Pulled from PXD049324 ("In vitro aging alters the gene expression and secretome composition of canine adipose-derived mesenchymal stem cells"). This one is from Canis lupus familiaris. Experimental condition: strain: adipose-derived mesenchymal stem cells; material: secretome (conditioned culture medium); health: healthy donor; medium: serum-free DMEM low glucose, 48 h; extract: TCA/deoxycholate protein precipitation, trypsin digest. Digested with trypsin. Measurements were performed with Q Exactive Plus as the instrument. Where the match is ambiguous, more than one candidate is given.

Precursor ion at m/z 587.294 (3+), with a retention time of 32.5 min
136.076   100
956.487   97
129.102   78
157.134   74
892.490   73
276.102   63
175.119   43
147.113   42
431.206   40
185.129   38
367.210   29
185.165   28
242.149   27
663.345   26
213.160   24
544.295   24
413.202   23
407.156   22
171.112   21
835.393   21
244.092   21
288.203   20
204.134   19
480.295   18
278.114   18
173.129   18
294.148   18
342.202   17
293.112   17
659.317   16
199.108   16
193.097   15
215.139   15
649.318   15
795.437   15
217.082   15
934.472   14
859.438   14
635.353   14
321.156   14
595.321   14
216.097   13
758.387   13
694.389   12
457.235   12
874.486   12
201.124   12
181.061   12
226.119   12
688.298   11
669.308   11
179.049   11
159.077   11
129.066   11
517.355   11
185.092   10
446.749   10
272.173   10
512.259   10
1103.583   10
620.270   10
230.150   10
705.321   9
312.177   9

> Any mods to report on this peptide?
Yep: oxidation on M15.

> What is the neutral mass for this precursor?
With 1.00728 as the proton mass, (m/z − 1.00728) × 3 = 1758.860 Da.

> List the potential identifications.
* LAGGYENVPTVDIHM[+15.9949]K (very high, 99%)

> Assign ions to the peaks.
- y1, 147.113
- y2, 294.148
- y3, 431.206
- y4, 544.295
- y5, 659.317
- y6, 758.387
- y7, 859.438
- y8, 956.487
- b2, 185.129
- b3, 242.149
- b7, 705.321
- y1-H2O, 129.102
- y2-CH4SO, 230.150
- y3-CH4SO, 367.210
- y4-CH4SO, 480.295
- y5-CH4SO, 595.321
- y5-H2O²⁺, 321.156
- y6-CH4SO, 694.389
- y7-CH4SO, 795.437
- y8-CH4SO, 892.490
- b7-NH3, 688.298
- a2, 157.134
- int GGY, 278.114
- int YEN, 407.156
- int PTVD, 413.202
- int PTVDIH, 663.345
- immonium Y, 136.076